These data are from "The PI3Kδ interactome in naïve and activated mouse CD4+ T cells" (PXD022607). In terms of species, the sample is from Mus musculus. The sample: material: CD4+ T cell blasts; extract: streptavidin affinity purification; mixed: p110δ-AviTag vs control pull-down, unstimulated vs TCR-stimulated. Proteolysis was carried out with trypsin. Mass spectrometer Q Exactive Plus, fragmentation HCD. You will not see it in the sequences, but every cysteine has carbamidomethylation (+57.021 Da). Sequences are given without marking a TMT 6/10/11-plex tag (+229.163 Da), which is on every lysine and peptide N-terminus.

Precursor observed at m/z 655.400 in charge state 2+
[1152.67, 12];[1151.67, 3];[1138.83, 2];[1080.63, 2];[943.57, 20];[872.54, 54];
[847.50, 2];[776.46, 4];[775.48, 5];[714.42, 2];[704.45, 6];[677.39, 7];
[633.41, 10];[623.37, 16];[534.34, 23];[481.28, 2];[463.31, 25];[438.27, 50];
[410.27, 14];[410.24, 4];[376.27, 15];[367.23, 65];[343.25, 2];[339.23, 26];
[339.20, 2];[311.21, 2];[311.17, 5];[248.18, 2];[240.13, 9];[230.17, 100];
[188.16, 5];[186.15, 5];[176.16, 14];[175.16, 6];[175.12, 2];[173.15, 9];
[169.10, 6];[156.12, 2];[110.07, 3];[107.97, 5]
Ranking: {"HAPAAVASK": "99%"}
PTMs: only the fixed ones | Molecular formula: C53[13C]8H102N14[15N]2O15 | Share of listed intensity explained: 83% | Cleavages seen: 8 of 8 | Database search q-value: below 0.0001 | Protein: Testin (Tes, P47226) | Protein positions: 217-225 | Taxon: Mus musculus | Precursor neutral mass: 1308.785 Da
Marked peaks: {"immonium H": 110.07, "AP internal": 169.10, "intact tag": 230.17, "APA internal": 240.13, "APAA internal": 311.17, "b5++": 339.20, "a1": 339.23, "b1": 367.23, "y1": 376.27, "PAAVA internal": 410.24, "a2": 410.27, "b2": 438.27, "y2": 463.31, "y3": 534.34, "y4": 633.41, "b5": 677.39, "y5": 704.45, "y6": 775.48, "b6": 776.46, "b7": 847.50, "y7": 872.54, "y8": 943.57}